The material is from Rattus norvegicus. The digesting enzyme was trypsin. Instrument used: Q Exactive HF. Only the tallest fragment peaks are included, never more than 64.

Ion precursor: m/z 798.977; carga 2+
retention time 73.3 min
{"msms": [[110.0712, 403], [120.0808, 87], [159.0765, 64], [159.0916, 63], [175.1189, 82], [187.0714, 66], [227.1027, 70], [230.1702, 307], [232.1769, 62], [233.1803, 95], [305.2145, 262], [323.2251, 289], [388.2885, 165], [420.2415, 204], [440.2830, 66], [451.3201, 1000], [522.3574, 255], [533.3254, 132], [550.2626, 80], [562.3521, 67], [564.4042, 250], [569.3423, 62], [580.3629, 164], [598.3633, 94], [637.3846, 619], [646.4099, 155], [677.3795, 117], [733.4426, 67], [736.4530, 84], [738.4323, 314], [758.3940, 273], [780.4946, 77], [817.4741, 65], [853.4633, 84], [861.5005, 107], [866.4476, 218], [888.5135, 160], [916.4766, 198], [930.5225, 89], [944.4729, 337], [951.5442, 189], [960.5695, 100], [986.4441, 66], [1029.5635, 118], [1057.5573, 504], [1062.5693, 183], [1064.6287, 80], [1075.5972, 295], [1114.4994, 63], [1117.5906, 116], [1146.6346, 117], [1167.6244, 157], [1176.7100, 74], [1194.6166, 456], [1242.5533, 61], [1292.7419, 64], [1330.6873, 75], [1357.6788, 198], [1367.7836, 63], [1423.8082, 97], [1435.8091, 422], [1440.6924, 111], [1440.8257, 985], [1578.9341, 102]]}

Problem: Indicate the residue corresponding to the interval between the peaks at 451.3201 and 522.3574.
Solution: A difference of 71.0373 is observed; it matches alanine (A), residue mass 71.0371.

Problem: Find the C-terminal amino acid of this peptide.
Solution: Residue: lysine (K).

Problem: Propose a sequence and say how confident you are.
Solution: [+304.2071]-DIISQVDAK[+304.2071], probability 99%

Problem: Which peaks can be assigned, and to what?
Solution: {"whole tag": 305.21, "b1": 420.24, "y1": 451.32, "y2": 522.36, "b2": 533.33, "y3": 637.38, "b3": 646.41, "b4": 733.44, "y4": 736.45, "b5": 861.50, "y6": 951.54, "b6": 960.57, "y7": 1064.63, "b7": 1075.60, "b8": 1146.63}

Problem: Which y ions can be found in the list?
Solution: y1, y2, y3, y4, y6 and y7.

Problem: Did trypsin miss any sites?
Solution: Missed sites: 0.

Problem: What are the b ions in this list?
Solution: b1, b2, b3, b4, b5, b6, b7 and b8.